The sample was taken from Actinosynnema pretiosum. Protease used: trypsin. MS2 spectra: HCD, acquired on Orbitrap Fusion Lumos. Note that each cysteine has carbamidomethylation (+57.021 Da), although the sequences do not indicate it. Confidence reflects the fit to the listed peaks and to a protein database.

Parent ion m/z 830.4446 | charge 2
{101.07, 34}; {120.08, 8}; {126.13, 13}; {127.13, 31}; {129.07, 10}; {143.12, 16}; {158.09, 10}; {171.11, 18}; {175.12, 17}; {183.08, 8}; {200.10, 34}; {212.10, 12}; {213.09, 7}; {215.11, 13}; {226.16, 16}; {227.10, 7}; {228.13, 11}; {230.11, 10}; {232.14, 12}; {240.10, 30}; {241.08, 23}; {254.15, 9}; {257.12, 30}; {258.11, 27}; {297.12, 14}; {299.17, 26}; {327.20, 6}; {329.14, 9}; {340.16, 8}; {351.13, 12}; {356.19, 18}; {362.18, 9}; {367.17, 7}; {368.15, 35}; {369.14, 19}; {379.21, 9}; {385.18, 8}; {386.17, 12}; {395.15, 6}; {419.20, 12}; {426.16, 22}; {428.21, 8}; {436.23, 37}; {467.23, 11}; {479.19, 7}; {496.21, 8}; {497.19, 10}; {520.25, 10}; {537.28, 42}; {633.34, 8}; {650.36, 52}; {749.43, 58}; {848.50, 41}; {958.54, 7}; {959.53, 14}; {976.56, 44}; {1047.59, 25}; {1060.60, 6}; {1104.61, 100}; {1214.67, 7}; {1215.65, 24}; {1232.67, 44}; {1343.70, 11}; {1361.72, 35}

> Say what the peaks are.
1104.61 = y11 | 749.43 = y7 | 650.36 = y6 | 976.56 = y9 | 1232.67 = y12 | 537.28 = y5 | 848.50 = y8 | 436.23 = y4 | 368.15 = int. QEQ-H2O | 1361.72 = y13 | 101.07 = imm(Q) | 200.10 = int. AQ | 240.10 = int. QE-H2O | 257.12 = int. QGA | 258.11 = int. QE | 299.17 = b3 | 1047.59 = y10 | 1215.65 = y12-NH3 | 356.19 = int. GAQV | 171.11 = b2 | 175.12 = y1 | 143.12 = a2 | 959.53 = y9-NH3 | 215.11 = y2-NH3 | 419.20 = y4-NH3 | 232.14 = y2 | 386.17 = int. QEQ | 1343.70 = y13-H2O | 228.13 = int. QV | 158.09 = y1-NH3 | 520.25 = y5-NH3 | 230.11 = int. QE-CO | 129.07 = int. GA | 329.14 = int. AQE | 379.21 = y3 | 362.18 = y3-NH3 | 120.08 = imm(F) | 633.34 = y6-NH3 | 428.21 = b4 | 385.18 = int. QGAQ | 958.54 = y9-H2O | 1214.67 = y12-H2O | 327.20 = int. QVV

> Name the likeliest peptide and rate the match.
VAQEQGAQVVLTGFGR (almost certain, 99%)

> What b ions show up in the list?
b2, b3 and b4.

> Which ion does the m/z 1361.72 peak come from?
The ion y13 accounts for m/z 1361.72: the last 13 residues (EQGAQVVLTGFGR), charge 1+.

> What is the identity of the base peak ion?
That peak, m/z 1104.61, is y11: the last 11 residues (GAQVVLTGFGR), charge 1+.